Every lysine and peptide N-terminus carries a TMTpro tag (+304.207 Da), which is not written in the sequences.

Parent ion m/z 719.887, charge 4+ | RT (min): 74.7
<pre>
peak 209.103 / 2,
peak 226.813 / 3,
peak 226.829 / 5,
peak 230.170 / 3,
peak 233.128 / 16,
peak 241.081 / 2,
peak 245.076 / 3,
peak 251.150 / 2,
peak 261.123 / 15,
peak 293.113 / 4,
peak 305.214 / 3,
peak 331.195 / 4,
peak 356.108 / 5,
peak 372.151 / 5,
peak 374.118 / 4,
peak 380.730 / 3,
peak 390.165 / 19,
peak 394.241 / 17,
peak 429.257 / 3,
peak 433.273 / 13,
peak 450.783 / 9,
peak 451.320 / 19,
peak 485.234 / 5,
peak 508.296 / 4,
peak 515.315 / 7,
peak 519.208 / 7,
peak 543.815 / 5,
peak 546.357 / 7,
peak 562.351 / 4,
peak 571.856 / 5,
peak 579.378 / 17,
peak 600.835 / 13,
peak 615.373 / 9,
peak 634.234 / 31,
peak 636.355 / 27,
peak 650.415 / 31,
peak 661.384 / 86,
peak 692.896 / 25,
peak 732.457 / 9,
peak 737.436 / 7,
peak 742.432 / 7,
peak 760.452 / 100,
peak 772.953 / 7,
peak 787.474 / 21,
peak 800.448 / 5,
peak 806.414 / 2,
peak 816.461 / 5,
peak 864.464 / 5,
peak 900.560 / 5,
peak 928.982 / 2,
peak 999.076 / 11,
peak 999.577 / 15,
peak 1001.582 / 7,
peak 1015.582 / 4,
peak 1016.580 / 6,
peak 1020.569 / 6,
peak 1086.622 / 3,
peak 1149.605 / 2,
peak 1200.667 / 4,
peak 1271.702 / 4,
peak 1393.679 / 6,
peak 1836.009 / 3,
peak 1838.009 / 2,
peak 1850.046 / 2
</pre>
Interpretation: QLDVPYEEDVIANADIHAQK
Certainty: 0.99
Share of listed intensity explained: 83%
Bonds covered: 17 of 19
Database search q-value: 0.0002
Protein match: cytochrome-c oxidase (fixN, Q6MK05)
Taxon: Bdellovibrio bacteriovorus
Measured neutral mass: 2875.519 Da
Stretches of unproven order: P5-Y6, E8-D9
Peak annotations:
<pre>
peak 209.103 / 2 = internal HA,
peak 226.813 / 3 = n/a,
peak 226.829 / 5 = n/a,
peak 230.170 / 3 = n/a,
peak 233.128 / 16 = internal PY-CO,
peak 241.081 / 2 = n/a,
peak 245.076 / 3 = internal ED,
peak 251.150 / 2 = internal IH,
peak 261.123 / 15 = internal PY,
peak 293.113 / 4 = internal YE,
peak 305.214 / 3 = whole tag,
peak 331.195 / 4 = n/a,
peak 356.108 / 5 = internal EED-H2O,
peak 372.151 / 5 = internal ANAD,
peak 374.118 / 4 = internal EED,
peak 380.730 / 3 = n/a,
peak 390.165 / 19 = internal PYE,
peak 394.241 / 17 = y4^2+,
peak 429.257 / 3 = n/a,
peak 433.273 / 13 = b1,
peak 450.783 / 9 = y5^2+,
peak 451.320 / 19 = y1,
peak 485.234 / 5 = n/a,
peak 508.296 / 4 = y6^2+,
peak 515.315 / 7 = n/a,
peak 519.208 / 7 = internal PYEE,
peak 543.815 / 5 = y7^2+,
peak 546.357 / 7 = b2,
peak 562.351 / 4 = y2-NH3,
peak 571.856 / 5 = n/a,
peak 579.378 / 17 = y2,
peak 600.835 / 13 = y8^2+,
peak 615.373 / 9 = n/a,
peak 634.234 / 31 = internal PYEED,
peak 636.355 / 27 = y9^2+,
peak 650.415 / 31 = y3,
peak 661.384 / 86 = b3,
peak 692.896 / 25 = y10^2+,
peak 732.457 / 9 = a4,
peak 737.436 / 7 = n/a,
peak 742.432 / 7 = y11^2+,
peak 760.452 / 100 = b4,
peak 772.953 / 7 = n/a,
peak 787.474 / 21 = y4,
peak 800.448 / 5 = n/a,
peak 806.414 / 2 = n/a,
peak 816.461 / 5 = n/a,
peak 864.464 / 5 = y13^2+,
peak 900.560 / 5 = y5,
peak 928.982 / 2 = y14^2+,
peak 999.076 / 11 = n/a,
peak 999.577 / 15 = n/a,
peak 1001.582 / 7 = n/a,
peak 1015.582 / 4 = y6,
peak 1016.580 / 6 = n/a,
peak 1020.569 / 6 = b6,
peak 1086.622 / 3 = y7,
peak 1149.605 / 2 = b7,
peak 1200.667 / 4 = y8,
peak 1271.702 / 4 = y9,
peak 1393.679 / 6 = b9,
peak 1836.009 / 3 = n/a,
peak 1838.009 / 2 = n/a,
peak 1850.046 / 2 = n/a
</pre>

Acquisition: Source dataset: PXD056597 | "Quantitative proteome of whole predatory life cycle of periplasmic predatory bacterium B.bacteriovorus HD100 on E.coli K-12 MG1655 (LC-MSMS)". The origin of the sample is Bdellovibrio bacteriovorus HD100. Recorded for this sample: strain: HD100 and K-12 MG1655; material: cell pellet; genotype: wild type; medium: Ca/HEPES buffer. Proteins were subjected to digestion with trypsin. The data come from Orbitrap Fusion Lumos.